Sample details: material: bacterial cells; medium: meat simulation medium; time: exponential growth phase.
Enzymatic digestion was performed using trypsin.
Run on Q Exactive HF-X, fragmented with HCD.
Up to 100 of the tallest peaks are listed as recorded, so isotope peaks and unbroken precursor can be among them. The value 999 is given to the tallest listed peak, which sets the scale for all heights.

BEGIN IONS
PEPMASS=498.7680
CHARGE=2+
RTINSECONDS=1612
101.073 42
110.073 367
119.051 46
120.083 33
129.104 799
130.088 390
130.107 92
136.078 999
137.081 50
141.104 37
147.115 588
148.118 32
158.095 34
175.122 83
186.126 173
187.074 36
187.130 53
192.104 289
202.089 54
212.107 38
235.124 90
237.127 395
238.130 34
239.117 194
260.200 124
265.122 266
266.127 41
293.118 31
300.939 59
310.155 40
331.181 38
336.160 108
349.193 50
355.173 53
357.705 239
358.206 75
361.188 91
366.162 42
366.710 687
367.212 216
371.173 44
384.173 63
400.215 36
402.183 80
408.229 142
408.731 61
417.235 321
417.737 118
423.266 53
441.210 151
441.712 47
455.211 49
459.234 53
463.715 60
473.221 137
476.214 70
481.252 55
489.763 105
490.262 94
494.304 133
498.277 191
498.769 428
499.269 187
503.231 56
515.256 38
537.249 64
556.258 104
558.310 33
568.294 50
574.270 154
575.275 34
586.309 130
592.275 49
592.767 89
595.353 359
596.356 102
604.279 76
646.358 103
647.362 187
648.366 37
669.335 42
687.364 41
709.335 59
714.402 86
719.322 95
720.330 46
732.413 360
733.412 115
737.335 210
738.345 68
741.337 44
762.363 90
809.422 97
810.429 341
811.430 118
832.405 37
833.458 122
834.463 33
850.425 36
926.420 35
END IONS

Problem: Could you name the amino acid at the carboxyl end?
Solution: K, that is, lysine.

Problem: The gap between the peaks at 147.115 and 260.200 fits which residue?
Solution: The separation is 113.085, consistent with leucine or isoleucine (L/I) at residue mass 113.084.

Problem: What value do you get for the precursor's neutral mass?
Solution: 995.521 Da, found by subtracting 1.00728 from the m/z and multiplying the difference by 2.

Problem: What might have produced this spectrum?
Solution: YTHTAYIK
Posterior probability: 99%
Next best: none found

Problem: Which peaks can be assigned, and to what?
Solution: imm. H (110.073), y1-H2O (129.104), y1-NH3 (130.088), y1-H2O 13C (130.107), imm. Y (136.078), imm. Y 13C (137.081), y1 (147.115), y1 13C (148.118), a2 (237.127), a2 13C (238.130), int TH (239.117), y2 (260.200), b2 (265.122), b2 13C (266.127), int HTA (310.155), int TAY (336.160), y6-H2O^2 (357.705), y6-H2O^2 13C (358.206), y6^2 (366.710), y6^2 13C (367.212), b3-H2O (384.173), b3 (402.183), y7-H2O^2 (408.229), y7-H2O^2 13C (408.731), y7^2 (417.235), y7^2 13C (417.737), y3 (423.266), int HTAY (473.221), precursor-H2O^2 (489.763), precursor-H2O^2 13C (490.262), y4 (494.304), precursor^2 (498.769), precursor^2 13C (499.269), b4 (503.231), b5-H2O (556.258), b5 (574.270), b5 13C (575.275), y5 (595.353), y5 13C (596.356), a6 (709.335), y6-H2O (714.402), b6-H2O (719.322), b6-H2O 13C (720.330), y6 (732.413), y6 13C (733.412), b6 (737.335), b7-H2O (832.405), y7 (833.458), y7 13C (834.463), b7 (850.425)

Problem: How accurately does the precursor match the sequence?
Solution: The theoretical value, m/z 498.7611, yields a relative error of +13.9 ppm.

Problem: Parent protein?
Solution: histidine kinase (CKN69_02335, A0A2R8A407, Carnobacterium divergens), residues 187 to 194 (shared; other genes: 2).

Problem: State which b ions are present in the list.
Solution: b2, b3, b4, b5, b6 and b7.

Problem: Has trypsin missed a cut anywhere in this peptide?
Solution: None were missed.